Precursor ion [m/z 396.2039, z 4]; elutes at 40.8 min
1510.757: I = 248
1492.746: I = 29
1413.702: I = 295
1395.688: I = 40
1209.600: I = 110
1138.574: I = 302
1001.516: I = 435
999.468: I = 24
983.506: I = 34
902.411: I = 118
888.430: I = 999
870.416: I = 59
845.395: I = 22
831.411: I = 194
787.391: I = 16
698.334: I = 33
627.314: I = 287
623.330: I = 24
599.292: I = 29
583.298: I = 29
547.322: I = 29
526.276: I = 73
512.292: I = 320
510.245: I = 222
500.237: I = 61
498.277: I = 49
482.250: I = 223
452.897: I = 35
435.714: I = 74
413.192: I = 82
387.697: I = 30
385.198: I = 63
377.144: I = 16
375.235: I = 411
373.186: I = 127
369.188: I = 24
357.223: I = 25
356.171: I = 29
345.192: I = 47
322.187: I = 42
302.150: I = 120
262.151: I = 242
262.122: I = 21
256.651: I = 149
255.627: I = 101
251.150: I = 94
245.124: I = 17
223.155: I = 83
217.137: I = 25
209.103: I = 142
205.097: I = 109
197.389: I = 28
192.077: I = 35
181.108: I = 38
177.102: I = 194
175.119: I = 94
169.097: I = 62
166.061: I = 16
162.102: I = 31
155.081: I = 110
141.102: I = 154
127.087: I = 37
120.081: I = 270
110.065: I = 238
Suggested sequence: APGFAHLGGFDHLSR 99%
Modifications: none | Precursor error: +1.1 ppm | Backbone bonds with an ion: 14 of 14 | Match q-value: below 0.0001
Identified fragments:
1510.757: I = 248 (y14)
1492.746: I = 29 (y14-18)
1413.702: I = 295 (y13)
1395.688: I = 40 (y13-18)
1209.600: I = 110 (y11)
1138.574: I = 302 (y10)
1001.516: I = 435 (y9)
999.468: I = 24 (?)
983.506: I = 34 (y9-18)
902.411: I = 118 (?)
888.430: I = 999 (y8)
870.416: I = 59 (y8-18)
845.395: I = 22 (?)
831.411: I = 194 (y7)
787.391: I = 16 (?)
698.334: I = 33 (?)
627.314: I = 287 (y5)
623.330: I = 24 (internal-PGFAHL)
599.292: I = 29 (?)
583.298: I = 29 (?)
547.322: I = 29 (?)
526.276: I = 73 (?)
512.292: I = 320 (y4)
510.245: I = 222 (internal-PGFAH)
500.237: I = 61 (?)
498.277: I = 49 (?)
482.250: I = 223 (?)
452.897: I = 35 (y12^3+)
435.714: I = 74 (y8-18^2+)
413.192: I = 82 (internal-GFAH)
387.697: I = 30 (y6^2+)
385.198: I = 63 (?)
377.144: I = 16 (internal-GGFD)
375.235: I = 411 (y3)
373.186: I = 127 (b4)
369.188: I = 24 (?)
357.223: I = 25 (y3-18)
356.171: I = 29 (internal-FAH)
345.192: I = 47 (a4)
322.187: I = 42 (internal-AHL)
302.150: I = 120 (internal-PGF)
262.151: I = 242 (y2)
262.122: I = 21 (?)
256.651: I = 149 (y4^2+)
255.627: I = 101 (?)
251.150: I = 94 (internal-HL)
245.124: I = 17 (y2-17)
223.155: I = 83 (internal-HL-28)
217.137: I = 25 (?)
209.103: I = 142 (internal-AH)
205.097: I = 109 (internal-GF)
197.389: I = 28 (?)
192.077: I = 35 (?)
181.108: I = 38 (internal-AH-28)
177.102: I = 194 (internal-GF-28)
175.119: I = 94 (y1)
169.097: I = 62 (b2)
166.061: I = 16 (?)
162.102: I = 31 (?)
155.081: I = 110 (internal-PG)
141.102: I = 154 (a2)
127.087: I = 37 (internal-PG-28)
120.081: I = 270 (F immonium)
110.065: I = 238 (?)

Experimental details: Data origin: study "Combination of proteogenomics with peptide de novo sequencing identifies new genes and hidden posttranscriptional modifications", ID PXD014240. Taxon: Sordaria macrospora. Cleavage enzyme: trypsin.